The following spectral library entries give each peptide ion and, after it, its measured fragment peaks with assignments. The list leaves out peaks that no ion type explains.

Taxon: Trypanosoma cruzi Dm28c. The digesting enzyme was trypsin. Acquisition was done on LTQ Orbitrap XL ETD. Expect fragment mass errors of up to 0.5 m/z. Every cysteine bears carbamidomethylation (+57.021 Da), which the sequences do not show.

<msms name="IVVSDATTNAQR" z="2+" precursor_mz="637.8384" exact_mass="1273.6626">
<m_z>213.1 303.1 312.2 374.2 399.2 486.3 488.3 489.3 496.3 514.3 515.4 531.9 567.3 572.3 585.2 589.2 590.3 668.4 672.4 686.4 690.4 691.4 761.4 762.5 769.4 876.4 877.3 883.5 963.4 964.5 972.5 1044.5 1045.5 1062.5 1063.5 1100.5 1101.5</m_z>
<intensity>25 21 17 30 12 14 51 13 20 26 9 86 16 21 43 80 21 16 9 13 86 22 62 11 11 48 17 9 99 33 11 12 12 100 37 17 9</intensity>
<assignment>"b2" "y2" "b3" "y3" "b4" "a5" "y4" "y4 M+1" "b5-H2O" "b5" "b5 M+1" "y10^2" "b6-H2O" "y5-NH3 or y11-H2O^2" "b6" "y5" "y5 M+1" "b7-H2O" "y6-H2O" "b7" "y6" "y6 M+1" "y7" "y7 M+1" "b8-H2O" "y8" "y8 M+1" "b9-H2O" "y9" "y9 M+1" "b10" "y10-H2O" "y10-NH3" "y10" "y10 M+1" "b11" "b11 M+1"</assignment>
</msms>
Est. probability: 0.99

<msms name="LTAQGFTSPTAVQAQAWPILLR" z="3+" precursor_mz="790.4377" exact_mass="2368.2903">
<m_z>399.1 587.6 611.3 612.4 618.3 648.0 678.3 687.6 742.5 797.4 798.4 806.4 807.4 826.4 868.5 869.6 880.3 928.7 996.5 997.6 1041.8 1067.6 1075.5 1076.5 1098.4 1174.6 1175.6 1572.7</m_z>
<intensity>7 8 100 34 9 6 10 31 8 80 52 10 5 11 34 18 47 16 22 18 12 5 12 8 20 12 11 6</intensity>
<assignment>"y6^2" "b12^2" "y5" "y5 M+1" "b6" "y11^2" "b14-H2O^2" "b14^2" "b15-H2O^2" "y6" "y6 M+1" "b8" "b8 M+1" "y15^2" "y7" "y7 M+1" "b17^2" "b18^2" "y8" "y8 M+1" "b20^2" "y9" "b11" "b11 M+1" "b21^2" "b12" "b12 M+1" "b16"</assignment>
</msms>
Est. probability: 0.99

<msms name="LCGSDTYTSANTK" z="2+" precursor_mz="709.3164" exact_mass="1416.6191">
<m_z>274.1 331.1 603.3 616.2 621.2 643.9 652.8 784.2 785.3 797.4 885.3 1000.4 1126.5 1144.4 1145.5</m_z>
<intensity>11 9 12 12 52 42 72 38 15 9 37 13 10 100 21</intensity>
<assignment>"b2" "b3" "y6-H2O" "b6-H2O" "y6" "y12-H2O^2" "y12^2" "y7" "y7 M+1" "b7" "y8" "y9" "y11-H2O" "y11" "y11 M+1"</assignment>
</msms>
Est. probability: 0.99

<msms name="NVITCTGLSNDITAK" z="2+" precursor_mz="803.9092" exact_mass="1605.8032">
<m_z>319.2 327.1 428.2 547.3 590.4 661.3 662.3 688.4 689.2 690.4 697.4 728.3 730.3 746.4 748.3 749.4 841.4 842.4 859.3 860.3 861.4 862.4 918.4 919.4 946.4 1019.4 1020.3 1179.5 1180.5 1262.6 1280.5 1281.5 1288.5 1289.6 1389.6 1393.6 1394.6 1460.7</m_z>
<intensity>15 22 14 7 18 32 15 31 16 7 64 8 13 16 100 46 10 17 20 8 34 16 92 33 12 52 15 46 11 7 93 45 24 16 7 40 27 6</intensity>
<assignment>"y3" "b3" "b4" "y5" "y11^2" "y6" "y6 M+1" "y13-H2O^2" "b6" "b6 M+1" "y13^2" "b7-H2O" "y7-H2O" "b7" "y7" "y7 M+1" "b8-H2O" "b8-NH3" "b8" "b8 M+1" "y8" "y8 M+1" "y9" "y9 M+1" "b9" "y10" "y10 M+1" "y11" "y11 M+1" "y12-H2O" "y12" "y12 M+1" "b12" "b12 M+1" "b13" "y13" "y13 M+1" "b14"</assignment>
</msms>
Est. probability: 0.99